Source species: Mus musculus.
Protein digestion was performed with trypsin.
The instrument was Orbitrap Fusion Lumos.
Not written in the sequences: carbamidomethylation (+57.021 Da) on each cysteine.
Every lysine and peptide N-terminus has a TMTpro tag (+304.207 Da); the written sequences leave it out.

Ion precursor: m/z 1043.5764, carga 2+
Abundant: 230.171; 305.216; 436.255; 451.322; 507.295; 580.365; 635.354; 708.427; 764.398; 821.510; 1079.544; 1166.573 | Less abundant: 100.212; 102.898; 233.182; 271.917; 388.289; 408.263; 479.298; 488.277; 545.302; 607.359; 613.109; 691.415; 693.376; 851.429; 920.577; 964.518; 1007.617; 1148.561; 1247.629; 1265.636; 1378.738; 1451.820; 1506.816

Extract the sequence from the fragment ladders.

The precursor ion at m/z 1043.5764 carries charge 2+, so its neutral mass is 2085.138 Da.

We read the y series from the C-terminus, starting from water plus a proton (19.018):
y1 451.322: +432.304 = K(+304.21)
y2 580.365: +129.043 = E
y3 708.427: +128.062 = Q
y4 821.510: +113.083 = L/I
y5 920.577: +99.067 = V
y6 1007.617: +87.040 = S
From the last y ion to the whole peptide (MH+): 1078.53 = an unresolved gap

Series: b; read from: N-terminus; start: a proton (1.007):
b1 436.255: +435.248 = M with the terminal +304.21
b2 507.295: +71.040 = A
b3 635.354: +128.059 = Q
b4 764.398: +129.044 = E
b5 851.429: +87.031 = S
b6 964.518: +113.089 = L/I
b7 1079.544: +115.026 = D
b8 1166.573: +87.029 = S
b9 1265.636: +99.063 = V
b10 1378.738: +113.102 = L/I
Between the last b ion and the whole peptide (MH+ - H2O): 689.40 = an unresolved gap

matched_peptide = MAQESLDSVLQEK; calculated_mass = 2085.127 Da. Note that the steps do not separate L from I.

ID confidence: 99%
Peak annotations: 436.26 -> b1, 1079.54 -> b7, 305.22 -> cleaved tag, 451.32 -> y1, 821.51 -> y4, 764.40 -> b4, 1166.57 -> b8, 580.37 -> y2, 635.35 -> b3, 507.30 -> b2, 708.43 -> y3, 851.43 -> b5, 1007.62 -> y6, 408.26 -> a1, 1378.74 -> b10, 1265.64 -> b9, 1247.63 -> b9-H2O, 964.52 -> b6, 479.30 -> a2, 607.36 -> a3, 1148.56 -> b8-H2O, 920.58 -> y5